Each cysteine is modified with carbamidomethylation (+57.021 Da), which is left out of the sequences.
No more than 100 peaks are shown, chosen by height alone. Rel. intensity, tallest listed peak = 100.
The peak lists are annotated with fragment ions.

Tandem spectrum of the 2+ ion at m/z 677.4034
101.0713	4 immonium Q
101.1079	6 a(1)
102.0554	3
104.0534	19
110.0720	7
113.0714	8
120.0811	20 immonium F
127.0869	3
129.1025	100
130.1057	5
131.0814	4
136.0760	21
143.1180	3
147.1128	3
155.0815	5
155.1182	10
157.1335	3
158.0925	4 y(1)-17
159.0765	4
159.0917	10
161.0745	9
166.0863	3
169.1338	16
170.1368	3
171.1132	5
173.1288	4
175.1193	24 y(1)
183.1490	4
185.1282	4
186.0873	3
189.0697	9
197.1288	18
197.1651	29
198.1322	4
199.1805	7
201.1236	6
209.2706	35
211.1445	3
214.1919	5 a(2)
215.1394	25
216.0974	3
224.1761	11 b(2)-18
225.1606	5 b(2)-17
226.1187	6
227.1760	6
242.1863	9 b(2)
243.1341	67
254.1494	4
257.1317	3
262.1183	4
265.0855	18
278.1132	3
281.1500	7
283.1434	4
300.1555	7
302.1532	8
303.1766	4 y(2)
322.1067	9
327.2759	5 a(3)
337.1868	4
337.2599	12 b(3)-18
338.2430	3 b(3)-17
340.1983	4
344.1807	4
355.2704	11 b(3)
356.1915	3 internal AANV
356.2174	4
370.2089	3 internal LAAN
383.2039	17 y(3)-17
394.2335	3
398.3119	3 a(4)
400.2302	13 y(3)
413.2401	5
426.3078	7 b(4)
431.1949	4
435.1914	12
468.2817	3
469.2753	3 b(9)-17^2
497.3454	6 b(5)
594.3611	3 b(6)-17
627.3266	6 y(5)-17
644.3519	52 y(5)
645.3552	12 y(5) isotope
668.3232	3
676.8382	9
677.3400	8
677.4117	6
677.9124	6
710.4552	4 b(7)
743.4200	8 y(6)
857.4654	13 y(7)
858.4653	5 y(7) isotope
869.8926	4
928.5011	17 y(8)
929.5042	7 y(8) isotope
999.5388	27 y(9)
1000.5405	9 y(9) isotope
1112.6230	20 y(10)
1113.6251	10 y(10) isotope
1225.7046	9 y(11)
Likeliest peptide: KLLAANVPFPQR
Confidence in the match: 0.99
Alternative assignments: none
Modified residues: none | Error: -0.4 ppm | Bond coverage: 10 of 11

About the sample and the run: The sample comes from Macrostomum lignano. Conditions of this sample: strain: DV1. Proteolytic enzyme: trypsin. Instrument: Q Exactive, HCD.